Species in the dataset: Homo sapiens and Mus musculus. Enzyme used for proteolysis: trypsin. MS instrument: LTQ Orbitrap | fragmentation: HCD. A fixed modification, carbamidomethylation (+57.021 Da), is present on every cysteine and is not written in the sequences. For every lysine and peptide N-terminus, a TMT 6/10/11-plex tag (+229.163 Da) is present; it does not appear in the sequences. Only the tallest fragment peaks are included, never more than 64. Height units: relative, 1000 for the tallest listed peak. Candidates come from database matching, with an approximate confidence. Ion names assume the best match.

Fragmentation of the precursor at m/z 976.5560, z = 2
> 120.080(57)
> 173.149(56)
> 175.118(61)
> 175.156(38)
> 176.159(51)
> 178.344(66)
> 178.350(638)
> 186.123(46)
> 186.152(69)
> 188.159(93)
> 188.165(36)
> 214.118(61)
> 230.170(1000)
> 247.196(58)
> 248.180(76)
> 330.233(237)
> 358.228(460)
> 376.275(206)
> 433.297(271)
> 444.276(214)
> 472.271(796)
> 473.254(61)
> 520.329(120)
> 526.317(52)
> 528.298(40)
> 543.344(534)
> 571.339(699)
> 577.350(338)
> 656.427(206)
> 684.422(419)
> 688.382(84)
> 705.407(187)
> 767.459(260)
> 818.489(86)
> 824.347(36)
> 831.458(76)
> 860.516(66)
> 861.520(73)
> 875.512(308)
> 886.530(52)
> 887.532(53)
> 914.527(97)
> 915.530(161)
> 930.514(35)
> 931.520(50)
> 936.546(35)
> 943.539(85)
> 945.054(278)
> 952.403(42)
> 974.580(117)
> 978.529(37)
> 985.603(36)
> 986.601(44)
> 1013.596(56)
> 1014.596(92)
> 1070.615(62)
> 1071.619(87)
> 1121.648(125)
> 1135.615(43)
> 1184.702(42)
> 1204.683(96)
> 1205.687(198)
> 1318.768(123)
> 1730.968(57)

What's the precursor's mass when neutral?
In daltons, 1951.097, from (m/z − 1.00728) × 2.

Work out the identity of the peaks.
376.275 → y1 +K
433.297 → y2 +G
520.329 → y3 +S
577.350 → y4 +G
705.407 → y5 +Q
818.489 → y6 +L
875.512 → y7 +G
974.580 → y8 +V
1121.648 → y9 +F
358.228 → b1 +Q
472.271 → b2 +N
571.339 → b3 +V
684.422 → b4 +I
831.458 → b5 +M[Oxidation]
978.529 → b6 +F
688.382 → y5-NH3
1204.683 → y10-CH4SO
767.459 → b5-CH4SO
914.527 → b6-CH4SO
1013.596 → b7-CH4SO
1070.615 → b8-CH4SO
330.233 → a1
444.276 → a2
543.344 → a3
656.427 → a4
186.123 → int(NV-CO)
214.118 → int(NV)
120.080 → Imm-F
230.170 → cleaved tag

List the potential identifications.
* QNVIM[Oxidation]FVGLQGSGK (99%)

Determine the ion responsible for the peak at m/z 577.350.
The peak at m/z 577.350 belongs to y4, i.e. the last 4 residues (GSGK), charge 1+.